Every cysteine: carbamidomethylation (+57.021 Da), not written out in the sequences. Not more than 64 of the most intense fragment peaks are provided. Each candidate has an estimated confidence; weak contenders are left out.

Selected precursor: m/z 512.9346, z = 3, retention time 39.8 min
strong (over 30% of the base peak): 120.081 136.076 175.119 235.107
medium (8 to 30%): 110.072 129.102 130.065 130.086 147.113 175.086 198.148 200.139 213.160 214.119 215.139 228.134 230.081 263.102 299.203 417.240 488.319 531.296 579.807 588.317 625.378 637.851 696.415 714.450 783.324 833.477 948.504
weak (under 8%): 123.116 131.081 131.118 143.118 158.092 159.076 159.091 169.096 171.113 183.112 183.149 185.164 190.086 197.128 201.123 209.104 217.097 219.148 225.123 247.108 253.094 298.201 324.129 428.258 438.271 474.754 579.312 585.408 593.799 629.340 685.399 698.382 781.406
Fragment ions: imm(H) = 110.072, imm(F) = 120.081, y(1)-NH3 = 158.092, y(1) = 175.119, internal-SL-H2O = 183.112, internal-NL-CO = 200.139, internal-SL = 201.123, internal-HA = 209.104, internal-VN = 214.119, internal-NL = 228.134, a(2) = 235.107, internal-DH = 253.094, b(2) = 263.102, internal-DHA = 324.129, y(7)^2 = 417.240, y(8)^2 = 474.754, y(4) = 488.319, y(9)^2 = 531.296, y(10)-H2O^2 = 579.312, y(10)-NH3^2 = 579.807, y(10)^2 = 588.317, y(5) = 625.378, y(11)-NH3^2 = 629.340, y(11)^2 = 637.851, y(6) = 696.415, y(7) = 833.477, y(8) = 948.504
Best match: DFVNLDHAHSLLR
Certainty: very high, 99%
Runners-up: none
Formula: C68H105N21O20; Theoretical neutral mass: 1535.7845 Da; Precursor error: -1.6 ppm; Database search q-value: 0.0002; Protein match: Programmed cell death protein 2-like (PDCD2L, Q9BRP1); Protein positions: 200-212; Organism: Homo sapiens; Observed mass: 1535.782 Da

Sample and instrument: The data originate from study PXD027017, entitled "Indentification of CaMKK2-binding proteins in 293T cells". organism=Homo sapiens. Affinity pull-down of Flag-tagged CaMKK2 from 293T cells under cystine starvation to identify CaMKK2-binding proteins. Flag-CaMKK2 immunoprecipitate is compared with an empty vector Flag control. Conditions of this sample: strain: HEK293T; material: cells; genotype: Flag empty vector; treatment: pull-down control (Flag empty vector); extract: anti-Flag immunoprecipitate. Digested with trypsin. Fragmentation by HCD; spectra measured on Q Exactive.